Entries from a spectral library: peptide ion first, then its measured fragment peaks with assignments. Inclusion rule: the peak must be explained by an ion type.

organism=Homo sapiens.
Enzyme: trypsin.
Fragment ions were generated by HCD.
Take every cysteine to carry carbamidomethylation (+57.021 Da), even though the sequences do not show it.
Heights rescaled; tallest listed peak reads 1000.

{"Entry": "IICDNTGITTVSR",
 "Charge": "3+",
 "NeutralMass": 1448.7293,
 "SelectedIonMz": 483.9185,
 "mz": [834.463, 774.345, 757.318, 756.332, 733.421, 715.408, 676.399, 563.315, 545.303, 491.156, 462.267, 390.108, 387.206, 361.219, 344.194, 276.065, 274.122, 262.151, 245.125, 227.175, 216.100, 203.103, 201.123, 199.181, 185.092, 175.119, 175.107, 173.128, 158.092, 133.043],
 "rel": [32, 62, 85, 51, 135, 39, 132, 1000, 47, 47, 393, 80, 43, 272, 28, 101, 28, 137, 100, 105, 47, 62, 33, 301, 46, 155, 48, 52, 43, 83],
 "ion": ["y8", "b7", "b7-NH3", "b7-H2O", "y7", "y7-H2O", "y6", "y5", "y5-H2O", "internal CDNT", "y4", "internal CDN", "b3", "y3", "y3-NH3", "internal CD", "internal IC", "y2", "y2-NH3", "b2", "internal NT", "internal TT", "internal TV", "a2", "internal TT-H2O", "y1", "internal TT-CO", "internal TV-CO", "y1-NH3", "immonium C(cam)"]}
Probability: 99%